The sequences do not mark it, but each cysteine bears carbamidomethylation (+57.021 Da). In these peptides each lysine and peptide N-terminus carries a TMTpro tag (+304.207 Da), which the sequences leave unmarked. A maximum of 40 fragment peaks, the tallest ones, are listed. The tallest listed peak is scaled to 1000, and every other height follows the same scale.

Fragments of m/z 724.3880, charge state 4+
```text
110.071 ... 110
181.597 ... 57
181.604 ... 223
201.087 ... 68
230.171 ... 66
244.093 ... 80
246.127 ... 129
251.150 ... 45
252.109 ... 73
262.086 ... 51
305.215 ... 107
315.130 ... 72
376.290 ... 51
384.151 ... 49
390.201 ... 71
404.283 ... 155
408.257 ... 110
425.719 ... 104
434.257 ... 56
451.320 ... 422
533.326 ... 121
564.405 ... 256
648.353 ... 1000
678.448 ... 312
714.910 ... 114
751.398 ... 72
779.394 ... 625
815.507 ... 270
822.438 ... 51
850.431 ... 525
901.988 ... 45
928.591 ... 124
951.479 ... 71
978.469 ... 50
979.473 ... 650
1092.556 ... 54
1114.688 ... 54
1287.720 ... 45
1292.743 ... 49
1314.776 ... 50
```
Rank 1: VEDMAELTCLNEASVLHNLK
Match probability: 99%
Formula: C112[13C]14H210N28[15N]4O40S2
Mass error: +1.9 ppm
Intensity explained: 86%
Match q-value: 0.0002
Residues the ladder does not order: T8-L10, E12-A13, S14-V15
Annotation: imm(H) 110.071 | internal AE 201.087 | internal NE 244.093 | internal LH 251.150 | internal HN 252.109 | internal TC 262.086 | tag ion 305.215 | internal NEA 315.130 | a(1) 376.290 | b(1) 404.283 | y(4)^2+ 408.257 | y(1) 451.320 | b(2) 533.326 | y(2) 564.405 | b(3) 648.353 | y(3) 678.448 | y(10)^2+ 714.910 | a(4) 751.398 | b(4) 779.394 | y(4) 815.507 | a(5) 822.438 | b(5) 850.431 | y(13)^2+ 901.988 | y(5) 928.591 | a(6) 951.479 | b(6) 979.473 | b(7) 1092.556 | y(7) 1114.688 | y(9) 1314.776

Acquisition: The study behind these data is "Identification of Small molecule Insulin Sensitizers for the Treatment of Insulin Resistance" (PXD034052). Derived from Mus musculus. The sample: multiplex: pooled TMTpro-16plex channels of mixed experimental conditions. enzyme=trypsin. Acquired on Orbitrap Eclipse with HCD.